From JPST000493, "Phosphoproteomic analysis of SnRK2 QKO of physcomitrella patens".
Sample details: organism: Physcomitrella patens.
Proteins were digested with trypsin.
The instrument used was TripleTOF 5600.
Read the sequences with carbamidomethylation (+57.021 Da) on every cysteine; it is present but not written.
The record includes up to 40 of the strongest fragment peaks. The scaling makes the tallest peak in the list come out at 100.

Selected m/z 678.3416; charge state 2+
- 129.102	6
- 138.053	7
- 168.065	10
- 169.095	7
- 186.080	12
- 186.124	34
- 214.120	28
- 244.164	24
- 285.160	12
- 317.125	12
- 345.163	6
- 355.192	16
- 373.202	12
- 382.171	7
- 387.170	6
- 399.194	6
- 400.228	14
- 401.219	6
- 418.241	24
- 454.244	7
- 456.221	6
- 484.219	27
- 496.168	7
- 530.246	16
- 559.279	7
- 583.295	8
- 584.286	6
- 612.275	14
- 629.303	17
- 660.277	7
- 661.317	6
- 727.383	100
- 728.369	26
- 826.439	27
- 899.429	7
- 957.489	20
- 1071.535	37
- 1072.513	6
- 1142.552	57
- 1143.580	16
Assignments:
y(2) 244.164
y(3) 373.202
y(4) 559.279
y(6) 727.383
y(7) 826.439
y(8) 957.489
y(9) 1071.535
y(10) 1142.552
b(2) 214.120
b(3) 285.160
b(4) 399.194
b(5) 530.246
b(6) 629.303
y(1)-H2O 129.102
y(3)-H2O 355.192
b(4)-NH3 382.171
b(6)-NH3 612.275
a(2) 186.124
internal-PA 169.095
internal-ANM 317.125
internal-VPAW 454.244
internal-PAWE 484.219
Possible identities:
1) NVANMVPAWEPK | near certain, 99%
Mods: none; Elemental formula: C61H94N16O17S; Theoretical neutral mass: 1354.6704 Da; Mass error: -1.3 ppm; Backbone bonds with an ion: 8 of 11; Measured neutral mass: 1354.669 Da; Order taken from the database: N1-V2, P7-A8, P11-K12